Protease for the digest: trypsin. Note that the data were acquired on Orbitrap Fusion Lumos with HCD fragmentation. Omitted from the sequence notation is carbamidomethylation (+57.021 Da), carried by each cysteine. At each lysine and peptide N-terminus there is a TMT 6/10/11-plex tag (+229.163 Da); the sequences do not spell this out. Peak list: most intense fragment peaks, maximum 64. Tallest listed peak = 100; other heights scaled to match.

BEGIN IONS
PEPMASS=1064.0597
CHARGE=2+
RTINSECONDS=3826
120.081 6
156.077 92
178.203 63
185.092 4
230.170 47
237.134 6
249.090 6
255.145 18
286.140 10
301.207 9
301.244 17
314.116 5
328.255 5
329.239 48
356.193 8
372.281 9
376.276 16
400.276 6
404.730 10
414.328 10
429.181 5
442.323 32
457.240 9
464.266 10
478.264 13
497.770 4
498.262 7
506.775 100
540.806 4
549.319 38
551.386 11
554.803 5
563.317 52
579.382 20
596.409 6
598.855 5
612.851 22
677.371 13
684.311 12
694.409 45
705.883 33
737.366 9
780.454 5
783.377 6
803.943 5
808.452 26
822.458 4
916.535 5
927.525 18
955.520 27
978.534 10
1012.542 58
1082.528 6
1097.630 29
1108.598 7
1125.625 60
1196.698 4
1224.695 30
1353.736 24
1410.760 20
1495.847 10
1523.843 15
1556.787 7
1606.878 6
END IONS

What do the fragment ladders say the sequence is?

Taking the precursor at m/z 1064.0597 with its charge of 2+, we get a neutral mass of 2126.105 Da.

y series (read from the C-terminus; start 19.018, water plus a proton):
y1 156.077: +137.059 = H
y2 255.145: +99.068 = V
y3 356.193: +101.048 = T
y4 457.240: +101.047 = T
Last y ion to MH+: 1669.87 = a stretch of undetermined residues

Start at 1.007 (a proton) and follow the b series from the N-terminus:
b1 329.239: +328.232 = V with the terminal +229.16
b2 442.323: +113.084 = L/I
b3 579.382: +137.059 = H
b4 694.409: +115.027 = D
b5 808.452: +114.043 = N
b6 955.520: +147.068 = F
b7 1012.542: +57.022 = G
b8 1125.625: +113.083 = L/I
b9 1224.695: +99.070 = V
b10 1353.736: +129.041 = E
b11 1410.760: +57.024 = G
b12 1523.843: +113.083 = L/I

b 1523.843 plus y 457.240 differs from the neutral mass plus two protons by 147.04 = M(+15.99)

The peptide assignment is VIHDNFGIVEGLM(ox)TTVH, for which the calculated mass is 2126.103 Da. Telling L from I takes more than these masses.

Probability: 99%
Identified fragments: 120.081 [Imm-F]; 156.077 [y1]; 230.170 [tag ion]; 237.134 [y2-H2O]; 249.090 [int. M(ox)T]; 255.145 [y2]; 286.140 [int. VEG]; 301.244 [a1]; 329.239 [b1]; 356.193 [y3]; 414.328 [a2]; 442.323 [b2]; 457.240 [y4]; 551.386 [a3]; 554.803 [b8-NH3 2+]; 563.317 [b8 2+]; 579.382 [b3]; 612.851 [b9 2+]; 677.371 [b10 2+]; 694.409 [b4]; 705.883 [b11 2+]; 780.454 [a5]; 808.452 [b5]; 927.525 [a6]; 955.520 [b6]; 1012.542 [b7]; 1097.630 [a8]; 1108.598 [b8-NH3]; 1125.625 [b8]; 1196.698 [a9]; 1224.695 [b9]; 1353.736 [b10]; 1410.760 [b11]; 1495.847 [a12]; 1523.843 [b12]; 1606.878 [b13-CH4SO]